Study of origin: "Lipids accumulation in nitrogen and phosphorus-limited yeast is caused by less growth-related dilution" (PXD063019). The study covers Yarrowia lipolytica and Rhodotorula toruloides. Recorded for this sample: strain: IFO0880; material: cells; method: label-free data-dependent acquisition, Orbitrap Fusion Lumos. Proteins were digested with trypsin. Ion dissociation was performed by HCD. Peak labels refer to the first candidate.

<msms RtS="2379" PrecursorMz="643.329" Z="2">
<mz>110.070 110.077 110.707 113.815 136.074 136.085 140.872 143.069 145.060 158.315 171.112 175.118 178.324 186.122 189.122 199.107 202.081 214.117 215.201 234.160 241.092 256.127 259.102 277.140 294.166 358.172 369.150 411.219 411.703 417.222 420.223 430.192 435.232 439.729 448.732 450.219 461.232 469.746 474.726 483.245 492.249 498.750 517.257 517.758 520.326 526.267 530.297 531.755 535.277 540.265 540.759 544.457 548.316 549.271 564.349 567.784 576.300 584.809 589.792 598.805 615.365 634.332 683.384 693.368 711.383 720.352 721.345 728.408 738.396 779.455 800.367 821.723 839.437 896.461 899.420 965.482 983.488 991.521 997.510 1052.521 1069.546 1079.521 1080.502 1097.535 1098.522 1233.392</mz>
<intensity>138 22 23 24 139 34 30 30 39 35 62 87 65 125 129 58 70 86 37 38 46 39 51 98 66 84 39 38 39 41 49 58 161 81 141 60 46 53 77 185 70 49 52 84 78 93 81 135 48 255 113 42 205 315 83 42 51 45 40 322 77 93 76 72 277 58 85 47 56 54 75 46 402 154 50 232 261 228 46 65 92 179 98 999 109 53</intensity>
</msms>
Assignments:
189.122  y2 +VA
199.107  b2 +TP
435.232  b4 +VH
548.316  b5 +L
711.383  b6 +Y
839.437  b7 +Q
420.223  b7^2
896.461  b8 +G
448.732  b8^2
983.488  b9 +S
492.249  b9^2
1097.535  b10 +N
549.271  b10^2
598.805  b11^2 +V
430.192  y5-NH3
1069.546  y10-H2O
535.277  y10-H2O^2
417.222  b4-H2O
693.368  b6-H2O
411.219  b7-H2O^2
439.729  b8-H2O^2
965.482  b9-H2O
483.245  b9-H2O^2
1079.521  b10-H2O
1080.502  b10-NH3
540.265  b10-H2O^2
540.759  b10-NH3^2
171.112  a2
520.326  a5
683.384  a6
145.060  internal GS
186.122  internal NV-CO
202.081  internal SN
214.117  internal NV
241.092  internal GSN-H2O
259.102  internal GSN
358.172  internal GSNV
738.396  internal PVHLYQ
110.070  Imm-H
136.074  Imm-Y
Proposed peptide: TPVHLYQGSNVA
Match confidence: 99%
PTMs: none
Chemical formula: C57H88N16O18
Monoisotopic mass: 1284.6463 Da
Share of listed intensity explained: 68%
Measured neutral mass: 1284.643 Da
Peptide ends: one end was not made by the enzyme